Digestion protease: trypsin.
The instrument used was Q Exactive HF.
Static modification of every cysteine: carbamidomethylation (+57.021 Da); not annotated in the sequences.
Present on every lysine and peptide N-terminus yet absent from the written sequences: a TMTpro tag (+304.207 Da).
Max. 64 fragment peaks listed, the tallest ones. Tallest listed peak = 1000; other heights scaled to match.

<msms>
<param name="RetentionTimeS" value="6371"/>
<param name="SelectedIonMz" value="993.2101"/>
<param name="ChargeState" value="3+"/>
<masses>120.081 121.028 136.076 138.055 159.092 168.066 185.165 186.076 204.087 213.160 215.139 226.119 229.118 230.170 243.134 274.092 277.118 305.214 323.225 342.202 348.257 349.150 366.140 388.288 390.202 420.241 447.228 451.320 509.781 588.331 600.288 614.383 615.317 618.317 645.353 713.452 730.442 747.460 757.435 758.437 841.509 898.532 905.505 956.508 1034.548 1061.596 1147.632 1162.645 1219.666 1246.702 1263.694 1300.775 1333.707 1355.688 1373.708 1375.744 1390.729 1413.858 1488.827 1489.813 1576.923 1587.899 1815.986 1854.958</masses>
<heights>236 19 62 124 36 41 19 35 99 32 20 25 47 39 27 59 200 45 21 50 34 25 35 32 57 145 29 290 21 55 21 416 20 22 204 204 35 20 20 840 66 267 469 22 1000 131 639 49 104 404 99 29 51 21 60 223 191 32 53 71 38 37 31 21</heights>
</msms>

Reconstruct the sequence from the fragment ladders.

From precursor m/z 993.2101 and charge 3+, the neutral mass comes to 2976.608 Da.

y ladder (C-terminus first), start = water + proton (19.018):
y1 451.320: +432.302 = K(+304.21)
y2 614.383: +163.063 = Y
y3 713.452: +99.069 = V
y4 841.509: +128.057 = Q
y5 898.532: +57.023 = G
y6 1061.596: +163.064 = Y
y7 1162.645: +101.049 = T
y8 1219.666: +57.021 = G
y9 1333.707: +114.041 = N
y10 1390.729: +57.022 = G
From the final y ion to the full peptide (MH+): 1586.89 = a stretch that the mass alone does not identify

Reading the b ions from the N-terminus, with a proton (1.007) as the start:
b1 420.241: +419.234 = D with the terminal +304.21
b3 588.331: +168.090 = a mass that would fit A + P
b4 645.353: +57.022 = G
b5 758.437: +113.084 = L/I
b6 905.505: +147.068 = F
b7 1034.548: +129.043 = E
b8 1147.632: +113.084 = L/I
b9 1246.702: +99.070 = V
b10 1375.744: +129.042 = E
b11 1488.827: +113.083 = L/I
b12 1587.899: +99.072 = V
b? 1815.986: +228.087 = a mass that would fit M + P, or N + N

Partial sequence: D<168.090>GLFELVELVGNGTYGQVYK. Mass does not tell L from I, so L stands for either.

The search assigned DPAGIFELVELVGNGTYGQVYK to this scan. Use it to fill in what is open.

The gap of 168.090 is PA, calculated 168.090.
The whole peptide comes to 2976.609 Da, against 2976.608 measured.

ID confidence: very strong
Identified fragments: 1034.55 is b7+; 758.44 is b5+; 1147.63 is b8+; 905.51 is b6+; 614.38 is y2+; 1246.70 is b9+; 451.32 is y1+; 898.53 is y5+; 120.08 is imm(F); 1375.74 is b10+; 713.45 is y3+; 645.35 is b4+; 277.12 is internal FE; 1390.73 is y10+; 420.24 is b1+; 1061.60 is y6+; 1219.67 is y8+; 841.51 is y4+; 136.08 is imm(Y); 1373.71 is y10-NH3+; 390.20 is internal IFE; 588.33 is b3+; 1488.83 is b11+; 1333.71 is y9+; 342.20 is internal ELV; 1162.65 is y7+; 229.12 is internal VE; 305.21 is cleaved tag; 1587.90 is b12+; 730.44 is a5+; 213.16 is internal LV; 1815.99 is b15+; 447.23 is internal GIFE; 243.13 is internal EL; 226.12 is internal PAG; 349.15 is internal YGQ; 615.32 is internal PAGIFE; 215.14 is internal EL-CO; 185.17 is internal LV-CO